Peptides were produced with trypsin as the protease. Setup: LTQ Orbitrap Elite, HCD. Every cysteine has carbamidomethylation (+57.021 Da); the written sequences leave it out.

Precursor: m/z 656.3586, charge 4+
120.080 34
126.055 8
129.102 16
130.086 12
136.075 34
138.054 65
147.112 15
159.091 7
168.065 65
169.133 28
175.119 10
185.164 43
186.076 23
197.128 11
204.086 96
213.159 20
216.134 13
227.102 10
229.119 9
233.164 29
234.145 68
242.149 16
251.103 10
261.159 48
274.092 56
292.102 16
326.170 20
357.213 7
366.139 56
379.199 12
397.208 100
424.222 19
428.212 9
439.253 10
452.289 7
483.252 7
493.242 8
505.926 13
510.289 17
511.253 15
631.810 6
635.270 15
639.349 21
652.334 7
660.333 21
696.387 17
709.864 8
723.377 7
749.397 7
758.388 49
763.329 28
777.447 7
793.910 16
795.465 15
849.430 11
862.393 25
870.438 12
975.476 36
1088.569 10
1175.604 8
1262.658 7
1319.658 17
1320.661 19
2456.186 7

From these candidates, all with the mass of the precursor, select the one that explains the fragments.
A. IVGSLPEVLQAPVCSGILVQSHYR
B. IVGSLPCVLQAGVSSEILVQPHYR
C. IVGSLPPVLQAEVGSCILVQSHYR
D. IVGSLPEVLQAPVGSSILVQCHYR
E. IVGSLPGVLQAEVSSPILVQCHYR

Answer D: IVGSLPEVLQAPVGSSILVQCHYR. How many b and y ions match? 11 for A, 3 for B, 8 for C, 18 for D and 8 for E.

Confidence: confident, 99%
Fragment matches: {"y1 +R": 175.119, "y4 +CHY": 635.270, "y5 +Q": 763.329, "y6 +V": 862.393, "y7 +L": 975.476, "y8 +I": 1088.569, "y9 +S": 1175.604, "y10++ +S": 631.810, "y11 +G": 1319.658, "y11++": 660.333, "y12++ +V": 709.864, "y13++ +P": 758.388, "y13+++": 505.926, "y14++ +A": 793.910, "b2 +IV": 213.159, "b4 +GS": 357.213, "b7 +LPE": 696.387, "b8 +V": 795.465, "y13-H2O++": 749.397, "y15-NH3++": 849.430, "b5-H2O": 452.289, "b8-H2O": 777.447, "a2": 185.164, "internal-PEV": 326.170, "internal-PVGSS": 428.212, "internal-LPEV": 439.253, "immonium Y": 136.075, "y11 M+1": 1320.661}